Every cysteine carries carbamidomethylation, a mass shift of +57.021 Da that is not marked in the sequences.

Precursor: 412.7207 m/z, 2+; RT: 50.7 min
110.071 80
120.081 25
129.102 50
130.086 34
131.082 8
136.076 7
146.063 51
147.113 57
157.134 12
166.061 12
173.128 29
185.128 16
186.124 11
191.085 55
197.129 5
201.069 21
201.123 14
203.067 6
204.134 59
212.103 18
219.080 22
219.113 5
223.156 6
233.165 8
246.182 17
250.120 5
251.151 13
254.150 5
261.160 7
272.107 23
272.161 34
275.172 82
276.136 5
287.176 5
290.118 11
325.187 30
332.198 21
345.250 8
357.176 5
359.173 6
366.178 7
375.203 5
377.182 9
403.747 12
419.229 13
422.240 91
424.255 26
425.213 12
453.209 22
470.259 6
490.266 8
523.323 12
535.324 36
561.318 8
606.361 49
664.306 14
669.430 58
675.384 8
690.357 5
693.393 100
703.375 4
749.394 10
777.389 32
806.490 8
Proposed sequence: MSAIFAGK (50%); or MSALFAGK (50%)
Observed mass: 823.427 Da
Marked peaks (first sequence):
mz,ion
120.08,imm F
129.10,y1-H2O
130.09,y1-NH3
147.11,y1
157.13,int. AI-CO
185.13,int. AI
186.12,y2-H2O
191.09,a2
201.07,b2-H2O
204.13,y2
219.08,b2
219.11,int. FA
233.17,int. IF-CO
254.15,int. SAI-H2O
261.16,int. IF
272.11,b3-H2O
272.16,int. SAI
275.17,y3
276.14,int. FAG
290.12,b3
332.20,int. AIF
419.23,int. SAIF
422.24,y4
535.32,y5
606.36,y6
675.38,y7-H2O
693.39,y7
Probable co-eluting peptide: LSDIHPNIVVK, 3+, precursor 412.24. Ions: b2 201.12, y2 246.18, y3 345.25, y6 669.43, b7 777.39, y7 806.49

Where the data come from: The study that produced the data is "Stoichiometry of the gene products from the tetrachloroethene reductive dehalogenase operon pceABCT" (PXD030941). This sample is of Dehalobacter restrictus origin. Protease used: trypsin. Instrument: Orbitrap Exploris 480 (fragmentation by HCD).